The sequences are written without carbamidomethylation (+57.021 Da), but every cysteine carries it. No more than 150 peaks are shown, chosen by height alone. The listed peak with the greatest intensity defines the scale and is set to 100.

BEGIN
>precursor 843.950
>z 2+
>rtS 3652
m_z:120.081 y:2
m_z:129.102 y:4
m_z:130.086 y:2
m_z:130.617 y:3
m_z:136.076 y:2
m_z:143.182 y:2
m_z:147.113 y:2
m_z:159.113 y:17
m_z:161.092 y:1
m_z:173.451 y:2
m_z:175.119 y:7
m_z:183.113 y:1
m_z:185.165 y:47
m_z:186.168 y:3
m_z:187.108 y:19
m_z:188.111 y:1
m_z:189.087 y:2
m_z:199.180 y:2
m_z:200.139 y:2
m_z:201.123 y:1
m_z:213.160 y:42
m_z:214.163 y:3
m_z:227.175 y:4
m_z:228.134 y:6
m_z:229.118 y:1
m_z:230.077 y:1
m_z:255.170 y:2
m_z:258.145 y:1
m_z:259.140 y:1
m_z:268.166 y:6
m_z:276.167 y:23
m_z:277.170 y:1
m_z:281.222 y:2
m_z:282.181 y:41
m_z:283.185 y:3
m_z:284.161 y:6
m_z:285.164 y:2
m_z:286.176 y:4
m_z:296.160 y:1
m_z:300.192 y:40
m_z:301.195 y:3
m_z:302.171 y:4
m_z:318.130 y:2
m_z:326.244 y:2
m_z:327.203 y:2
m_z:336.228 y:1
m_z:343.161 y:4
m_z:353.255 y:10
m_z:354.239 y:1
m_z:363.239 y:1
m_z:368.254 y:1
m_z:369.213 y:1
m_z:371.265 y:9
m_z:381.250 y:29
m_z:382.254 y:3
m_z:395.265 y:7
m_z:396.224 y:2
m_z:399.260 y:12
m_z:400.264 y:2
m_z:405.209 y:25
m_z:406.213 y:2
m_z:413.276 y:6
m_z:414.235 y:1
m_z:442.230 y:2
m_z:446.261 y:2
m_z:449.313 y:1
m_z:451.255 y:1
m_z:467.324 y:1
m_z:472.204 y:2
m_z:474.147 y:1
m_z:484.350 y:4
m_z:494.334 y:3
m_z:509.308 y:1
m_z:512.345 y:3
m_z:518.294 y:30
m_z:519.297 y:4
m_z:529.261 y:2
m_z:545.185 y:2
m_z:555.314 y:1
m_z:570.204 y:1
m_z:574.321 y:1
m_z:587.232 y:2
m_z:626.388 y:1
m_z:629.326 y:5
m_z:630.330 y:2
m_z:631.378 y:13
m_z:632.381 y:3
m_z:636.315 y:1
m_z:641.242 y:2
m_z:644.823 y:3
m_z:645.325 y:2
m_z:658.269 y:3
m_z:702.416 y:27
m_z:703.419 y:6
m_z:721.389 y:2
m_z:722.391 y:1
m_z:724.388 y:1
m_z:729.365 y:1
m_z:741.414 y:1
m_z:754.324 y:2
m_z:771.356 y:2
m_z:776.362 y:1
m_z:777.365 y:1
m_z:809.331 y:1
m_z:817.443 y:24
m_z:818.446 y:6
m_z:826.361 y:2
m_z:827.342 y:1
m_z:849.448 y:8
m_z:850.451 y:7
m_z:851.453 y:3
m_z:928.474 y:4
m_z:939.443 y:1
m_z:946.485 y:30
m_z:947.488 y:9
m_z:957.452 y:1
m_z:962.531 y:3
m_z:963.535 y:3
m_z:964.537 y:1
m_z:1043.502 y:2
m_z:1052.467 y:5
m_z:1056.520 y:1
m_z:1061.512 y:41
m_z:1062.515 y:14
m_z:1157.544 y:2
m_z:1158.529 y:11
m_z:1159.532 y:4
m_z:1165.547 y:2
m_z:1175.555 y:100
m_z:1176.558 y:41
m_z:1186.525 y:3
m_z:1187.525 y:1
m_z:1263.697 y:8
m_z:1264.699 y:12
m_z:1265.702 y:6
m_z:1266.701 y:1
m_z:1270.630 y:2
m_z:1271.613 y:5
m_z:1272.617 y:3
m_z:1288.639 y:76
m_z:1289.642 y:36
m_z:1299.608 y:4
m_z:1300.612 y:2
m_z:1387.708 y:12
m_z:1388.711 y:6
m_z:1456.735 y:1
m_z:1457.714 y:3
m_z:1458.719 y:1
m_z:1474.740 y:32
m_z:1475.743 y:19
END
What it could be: {"LVSVLNDEDAIIETR": 0.99}
Modifications: none
Molecular formula: C72H123N19O27
Calculated monoisotopic mass: 1685.8836 Da
Bonds covered: 13 of 14
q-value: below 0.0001
Taxon: Sulfurospirillum multivorans
Order not shown by the fragments: L1-V2
Peaks accounted for:
mz,ion
175.119,y1
276.167,y2
405.209,y3
518.294,y4
631.378,y5
702.416,y6
817.443,y7
946.485,y8
1061.512,y9
1175.555,y10
1288.639,y11
644.823,y11++
1387.708,y12
1474.740,y13
213.160,b2
300.192,b3
399.260,b4
512.345,b5
626.388,b6
741.414,b7
1056.520,b10
259.140,y2-NH3
928.474,y8-H2O
1043.502,y9-H2O
1157.544,y10-H2O
1158.529,y10-NH3
1270.630,y11-H2O
1271.613,y11-NH3
636.315,y11-NH3++
1456.735,y13-H2O
1457.714,y13-NH3
729.365,y13-NH3++
282.181,b3-H2O
381.250,b4-H2O
494.334,b5-H2O
724.388,b7-NH3
185.165,a2
371.265,a4
484.350,a5
159.113,internal-VS-CO
187.108,internal-VS
199.180,internal-II-CO
200.139,internal-LN-CO
227.175,internal-II
228.134,internal-LN
230.077,internal-ND
268.166,internal-VSV-H2O
286.176,internal-VSV
327.203,internal-VLN
343.161,internal-LND
414.235,internal-SVLN
442.230,internal-VLND
472.204,internal-LNDE
474.147,internal-NDED
186.168,a2 isotope
188.111,internal-VS isotope
214.163,b2 isotope
277.170,y2 isotope
283.185,b3-H2O isotope
301.195,b3 isotope
382.254,b4-H2O isotope
400.264,b4 isotope
406.213,y3 isotope
519.297,y4 isotope
632.381,y5 isotope
645.325,y11++ isotope
703.419,y6 isotope
818.446,y7 isotope
947.488,y8 isotope
1062.515,y9 isotope
1159.532,y10-NH3 isotope
1176.558,y10 isotope
1272.617,y11-NH3 isotope
1289.642,y11 isotope
1388.711,y12 isotope
1458.719,y13-NH3 isotope
1475.743,y13 isotope

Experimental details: The study covers Sulfurospirillum multivorans and Sulfurospirillum cavolei NBRC 109482. Sample conditions: material: cells; extract: crude extract, short SDS gel cleanup. Digested with trypsin. MS2 spectra: HCD, acquired on Orbitrap Fusion.